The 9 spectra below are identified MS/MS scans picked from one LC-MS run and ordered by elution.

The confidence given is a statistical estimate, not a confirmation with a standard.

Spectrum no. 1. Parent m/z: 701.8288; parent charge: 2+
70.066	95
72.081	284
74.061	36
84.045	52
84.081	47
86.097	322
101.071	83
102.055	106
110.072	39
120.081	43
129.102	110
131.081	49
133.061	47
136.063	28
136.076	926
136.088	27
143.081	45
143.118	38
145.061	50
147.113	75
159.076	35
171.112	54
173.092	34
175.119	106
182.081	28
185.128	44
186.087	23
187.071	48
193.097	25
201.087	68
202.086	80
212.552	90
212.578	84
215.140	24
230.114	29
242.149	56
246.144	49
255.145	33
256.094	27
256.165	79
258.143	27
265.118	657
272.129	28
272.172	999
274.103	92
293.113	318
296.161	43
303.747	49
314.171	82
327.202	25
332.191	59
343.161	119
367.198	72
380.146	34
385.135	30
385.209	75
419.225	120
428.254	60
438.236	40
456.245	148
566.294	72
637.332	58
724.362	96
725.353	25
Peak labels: imm. Y (136.076); a(2) (265.118); imm. L/I (86.097); b(2) (293.113); y(4) (419.225); y(1)-H2O (129.102); imm. E (102.055); y(7) (724.362); ESG internal (274.103); imm. Q (101.071); y(1) (147.113); y(5) (566.294); y(3) (332.191); y(6) (637.332); imm. E-H2O (84.045); SG internal (145.061); SA-CO internal (131.081); GE internal (187.071); imm. K-NH3 (84.081); imm. F (120.081); SA internal (159.076); b(3) (380.146); ESG-H2O internal (256.094); y(2)-NH3 (258.143); GQ internal (186.087)
Proposed sequence: YESGELSAFSGQK
Posterior probability: 0.99
Explained intensity: 52%

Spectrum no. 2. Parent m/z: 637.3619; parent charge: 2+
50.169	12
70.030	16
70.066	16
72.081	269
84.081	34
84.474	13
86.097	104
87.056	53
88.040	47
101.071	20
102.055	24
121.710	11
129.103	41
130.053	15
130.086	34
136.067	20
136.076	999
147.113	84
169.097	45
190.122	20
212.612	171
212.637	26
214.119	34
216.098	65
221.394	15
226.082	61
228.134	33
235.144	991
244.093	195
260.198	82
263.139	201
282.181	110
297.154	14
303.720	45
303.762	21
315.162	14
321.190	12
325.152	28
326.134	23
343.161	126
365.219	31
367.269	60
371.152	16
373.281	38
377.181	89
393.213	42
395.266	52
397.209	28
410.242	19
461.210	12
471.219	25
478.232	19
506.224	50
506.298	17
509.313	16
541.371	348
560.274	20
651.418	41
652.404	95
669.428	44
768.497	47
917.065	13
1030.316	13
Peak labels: imm. Y (136.076); a(2) (235.144); y(5) (541.371); imm. V (72.081); b(2) (263.139); NE internal (244.093); VNE internal (343.161); PAL internal (282.181); imm. L/I (86.097); y(6)-NH3 (652.404); b(3) (377.181); y(1) (147.113); y(2) (260.198); NE-CO internal (216.098); NE-H2O internal (226.082); imm. N (87.056); PALI internal (395.266); b(4) (506.224); y(7) (768.497); PA internal (169.097); y(6) (669.428); y(1)-H2O (129.103); y(3) (373.281); imm. K-NH3 (84.081); y(1)-NH3 (130.086); VN internal (214.119); VQ internal (228.134); VNE-H2O internal (325.152); NEVQ internal (471.219); imm. E (102.055); imm. Q (101.071); a(4) (478.232); QPAL internal (410.242); y(9)++ (506.298); imm. P (70.066); QPA internal (297.154)
Proposed sequence: YVNEVQPALIK
Posterior probability: 0.99
Explained intensity: 85%

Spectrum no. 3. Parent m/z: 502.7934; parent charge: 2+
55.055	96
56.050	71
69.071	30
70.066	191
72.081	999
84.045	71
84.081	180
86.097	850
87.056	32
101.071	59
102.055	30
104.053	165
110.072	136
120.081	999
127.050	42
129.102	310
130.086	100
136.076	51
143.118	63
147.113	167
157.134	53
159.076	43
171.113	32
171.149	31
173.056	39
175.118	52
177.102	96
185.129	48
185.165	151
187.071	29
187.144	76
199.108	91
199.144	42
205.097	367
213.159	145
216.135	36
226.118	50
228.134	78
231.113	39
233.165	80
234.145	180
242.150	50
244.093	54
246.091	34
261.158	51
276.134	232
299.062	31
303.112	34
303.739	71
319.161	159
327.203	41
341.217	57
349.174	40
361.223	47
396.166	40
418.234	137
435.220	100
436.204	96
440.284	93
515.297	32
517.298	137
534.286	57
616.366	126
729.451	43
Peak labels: imm. F (120.081); imm. V (72.081); imm. L/I (86.097); b(2) (205.097); y(1)-H2O (129.102); b(3) (276.134); imm. K-NH3 (84.081); y(1) (147.113); y(3) (319.161); LV-CO internal (185.165); LV internal (213.159); y(4) (418.234); y(5) (517.298); y(6) (616.366); y(1)-NH3 (130.086); a(2) (177.102); GALV internal (341.217); AL-CO internal (157.134); GAL internal (242.150); AL internal (185.129); y(7) (729.451); VV internal (199.144); GD internal (173.056); VV-CO internal (171.149)
Proposed sequence: FGALVVVGDK
Posterior probability: 0.99
Explained intensity: 68%

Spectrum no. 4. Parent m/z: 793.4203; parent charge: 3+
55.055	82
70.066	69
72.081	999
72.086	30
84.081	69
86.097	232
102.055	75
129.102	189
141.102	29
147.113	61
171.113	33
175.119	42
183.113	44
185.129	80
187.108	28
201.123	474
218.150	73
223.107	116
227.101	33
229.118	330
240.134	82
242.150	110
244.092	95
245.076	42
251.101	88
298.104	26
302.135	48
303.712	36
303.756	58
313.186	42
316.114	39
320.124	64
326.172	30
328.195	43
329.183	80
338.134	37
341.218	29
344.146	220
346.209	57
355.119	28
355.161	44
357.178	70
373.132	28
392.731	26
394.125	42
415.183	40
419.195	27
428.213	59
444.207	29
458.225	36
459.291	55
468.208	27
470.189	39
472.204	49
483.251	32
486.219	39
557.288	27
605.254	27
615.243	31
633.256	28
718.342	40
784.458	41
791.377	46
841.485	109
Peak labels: imm. V (72.081); a(2) (201.123); b(2) (229.118); imm. L/I (86.097); b(3) (344.146); y(1)-H2O (129.102); LQ internal (242.150); DAG internal (244.092); IA internal (185.129); y(3)-NH3 (329.183); imm. E (102.055); y(2) (218.150); DAGI internal (357.178); imm. K-NH3 (84.081); imm. P (70.066); y(1) (147.113); y(3) (346.209); y(4) (459.291); b(5) (472.204); GEPA internal (355.161); ED internal (245.076); LQA internal (313.186); y(7) (784.458); b(4) (415.183); EDA internal (316.114); EP internal (227.101); GI internal (171.113); PEV internal (326.172); a(5) (444.207); VLQ internal (341.218); y(7)++ (392.731); EDA-H2O internal (298.104)
Proposed sequence: VEDAGIAIVDEKGEPAPEVLQAK
Posterior probability: 0.90
Explained intensity: 72%

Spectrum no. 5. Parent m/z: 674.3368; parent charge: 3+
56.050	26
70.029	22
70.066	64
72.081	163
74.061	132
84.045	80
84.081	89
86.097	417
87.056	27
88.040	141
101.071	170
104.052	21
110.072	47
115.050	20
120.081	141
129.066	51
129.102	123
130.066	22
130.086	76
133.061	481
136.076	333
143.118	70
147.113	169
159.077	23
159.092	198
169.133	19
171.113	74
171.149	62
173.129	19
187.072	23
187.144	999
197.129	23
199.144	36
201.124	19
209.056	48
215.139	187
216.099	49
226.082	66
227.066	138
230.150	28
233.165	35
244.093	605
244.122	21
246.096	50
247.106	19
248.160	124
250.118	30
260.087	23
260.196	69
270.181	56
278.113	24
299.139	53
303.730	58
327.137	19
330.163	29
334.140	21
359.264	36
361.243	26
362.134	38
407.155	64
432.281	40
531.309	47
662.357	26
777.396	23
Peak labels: a(2) (187.144); imm. L/I (86.097); imm. Y (136.076); imm. W (159.092); b(2) (215.139); imm. Q (101.071); y(1) (147.113); imm. D (88.040); y(1)++ (74.061); y(2) (248.160); y(1)-H2O (129.102); imm. K-NH3 (84.081); imm. E-H2O (84.045); y(1)-NH3 (130.086); imm. H (110.072); y(4) (432.281); b(3) (330.163); y(2)-H2O (230.150); y(3) (361.243); b(2)-H2O (197.129); DGS internal (260.087); SA internal (159.077)
Proposed sequence: TLDGSWSAQYEHTLAITK
Posterior probability: 0.90
Explained intensity: 54%
Likely co-fragmented peptide: DQYYNMGDVLK, 2+, precursor 673.31. Ions: b(2) (244.093); y(2) (260.196); y(3) (359.264); b(3) (407.155); y(5) (531.309); y(6) (662.357)

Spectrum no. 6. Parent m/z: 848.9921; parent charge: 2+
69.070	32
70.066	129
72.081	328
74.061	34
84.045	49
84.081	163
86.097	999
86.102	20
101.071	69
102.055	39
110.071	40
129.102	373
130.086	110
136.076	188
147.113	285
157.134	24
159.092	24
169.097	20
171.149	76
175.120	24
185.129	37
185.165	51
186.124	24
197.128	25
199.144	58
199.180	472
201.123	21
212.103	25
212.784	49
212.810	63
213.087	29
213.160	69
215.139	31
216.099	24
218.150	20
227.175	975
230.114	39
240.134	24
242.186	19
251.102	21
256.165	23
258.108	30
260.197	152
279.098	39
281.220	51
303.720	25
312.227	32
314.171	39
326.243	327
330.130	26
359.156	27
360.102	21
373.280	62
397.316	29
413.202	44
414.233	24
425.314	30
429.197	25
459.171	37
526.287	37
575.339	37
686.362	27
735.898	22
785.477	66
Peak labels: imm. L/I (86.097); b(2) (227.175); a(2) (199.180); y(1)-H2O (129.102); imm. V (72.081); b(3) (326.243); y(1) (147.113); imm. K-NH3 (84.081); y(2) (260.197); imm. P (70.066); y(1)-NH3 (130.086); VV-CO internal (171.149); LV internal (213.160); y(7) (785.477); y(3) (373.280); VV internal (199.144); LV-CO internal (185.165); imm. E-H2O (84.045); PISD internal (413.202); VVD internal (314.171); imm. E (102.055); PISDI internal (526.287); VDDE internal (459.171); y(5) (575.339); LVV internal (312.227); b(4) (425.314); a(4) (397.316); VDD internal (330.130); VVDD internal (429.197); IS internal (201.123); DDE internal (360.102); y(2)-H2O (242.186)
Proposed sequence: ILVVDDEKPISDIIK
Posterior probability: 0.99
Explained intensity: 82%

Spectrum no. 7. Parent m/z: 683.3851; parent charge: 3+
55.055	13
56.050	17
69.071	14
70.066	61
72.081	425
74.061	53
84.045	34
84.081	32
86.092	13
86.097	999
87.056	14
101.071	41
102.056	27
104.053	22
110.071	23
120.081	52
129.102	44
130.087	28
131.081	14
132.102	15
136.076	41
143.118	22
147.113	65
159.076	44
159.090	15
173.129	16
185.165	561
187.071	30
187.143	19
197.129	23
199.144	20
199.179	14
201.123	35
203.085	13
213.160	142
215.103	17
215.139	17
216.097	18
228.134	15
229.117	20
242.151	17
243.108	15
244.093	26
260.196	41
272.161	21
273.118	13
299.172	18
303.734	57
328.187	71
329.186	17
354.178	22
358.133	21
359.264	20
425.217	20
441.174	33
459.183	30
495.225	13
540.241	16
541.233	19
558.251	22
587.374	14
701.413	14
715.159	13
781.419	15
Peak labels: imm. L/I (86.097); a(2) (185.165); imm. V (72.081); b(2) (213.160); b(3) (328.187); y(1) (147.113); y(1)++ (74.061); DA-CO internal (159.076); y(1)-H2O (129.102); y(2) (260.196); TV internal (201.123); imm. E-H2O (84.045); imm. K-NH3 (84.081); DA internal (187.071); y(1)-NH3 (130.087); imm. E (102.056); DAG internal (244.093); imm. H (110.071); DAGN internal (358.133); VV internal (199.144); LD internal (229.117); y(3) (359.264); NT internal (216.097); VD internal (215.103); TV-CO internal (173.129); AGN internal (243.108); NL internal (228.134); y(5) (587.374); y(6) (701.413); imm. N (87.056); GNT internal (273.118)
Proposed sequence: LVDAGNTVVVIEHNLDVIK
Posterior probability: 0.90
Explained intensity: 79%

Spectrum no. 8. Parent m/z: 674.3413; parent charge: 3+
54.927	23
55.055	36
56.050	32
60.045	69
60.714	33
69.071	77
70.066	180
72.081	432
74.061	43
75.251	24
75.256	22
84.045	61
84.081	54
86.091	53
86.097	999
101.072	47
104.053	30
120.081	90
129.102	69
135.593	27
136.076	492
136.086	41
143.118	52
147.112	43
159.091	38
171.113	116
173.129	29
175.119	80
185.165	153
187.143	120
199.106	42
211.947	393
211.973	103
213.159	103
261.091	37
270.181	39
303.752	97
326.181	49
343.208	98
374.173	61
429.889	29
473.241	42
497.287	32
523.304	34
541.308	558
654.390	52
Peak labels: imm. L/I (86.097); y(5) (541.308); imm. Y (136.076); imm. V (72.081); imm. P (70.066); a(2) (185.165); AV internal (171.113); b(2) (213.159); y(3) (343.208); y(1) (175.119); imm. S (60.045); IME internal (374.173); imm. E-H2O (84.045); AV-CO internal (143.118); y(6) (654.390); y(3)-NH3 (326.181); imm. T (74.061); b(4) (473.241); PT internal (199.106); ME internal (261.091); imm. M (104.053)
Proposed sequence: VIMELMDAVDSYIPTPAR
Posterior probability: 0.90
Explained intensity: 70%

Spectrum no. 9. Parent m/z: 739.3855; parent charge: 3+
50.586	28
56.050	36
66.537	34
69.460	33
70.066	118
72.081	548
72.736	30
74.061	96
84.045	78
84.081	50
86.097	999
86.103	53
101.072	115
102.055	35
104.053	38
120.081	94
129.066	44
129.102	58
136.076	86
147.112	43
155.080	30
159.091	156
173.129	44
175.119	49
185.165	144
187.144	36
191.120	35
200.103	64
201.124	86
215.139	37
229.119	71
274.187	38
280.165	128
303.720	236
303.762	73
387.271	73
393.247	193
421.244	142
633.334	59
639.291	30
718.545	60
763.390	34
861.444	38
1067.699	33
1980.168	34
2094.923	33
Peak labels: imm. L/I (86.097); imm. V (72.081); imm. W (159.091); a(2) (101.072); imm. T (74.061); TV internal (201.124); imm. E-H2O (84.045); y(3) (387.271); VE internal (229.119); b(3) (200.103); y(5) (633.334); y(1) (175.119); b(2) (129.066); TV-CO internal (173.129); imm. M (104.053); y(2) (274.187); y(7) (861.444); TL internal (215.139); TL-CO internal (187.144); imm. E (102.055)
Proposed sequence: GAAWNTVEIAQTLVEMDLVR
Posterior probability: 0.90
Explained intensity: 59%

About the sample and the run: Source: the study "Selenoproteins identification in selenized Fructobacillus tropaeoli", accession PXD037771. Taxonomy: Fructobacillus tropaeoli. The study examines how the lactic acid bacterium Fructobacillus tropaeoli CRL 2034 makes selenoproteins. Cells were grown with 0 or 5 ppm selenium, and their cell-free extracts were separated by size-exclusion chromatography with selenium detection by ICP-MS. The main selenium peak was then digested and analysed by shotgun proteomics. The sample: strain: CRL 2034; material: cell-free extract; medium: MRSf; time: 24 h growth; extract: size-exclusion chromatography selenium peak fraction, trypsin digest. Proteolysis was carried out with trypsin. Spectra were acquired by HCD fragmentation; the instrument was Q Exactive HF.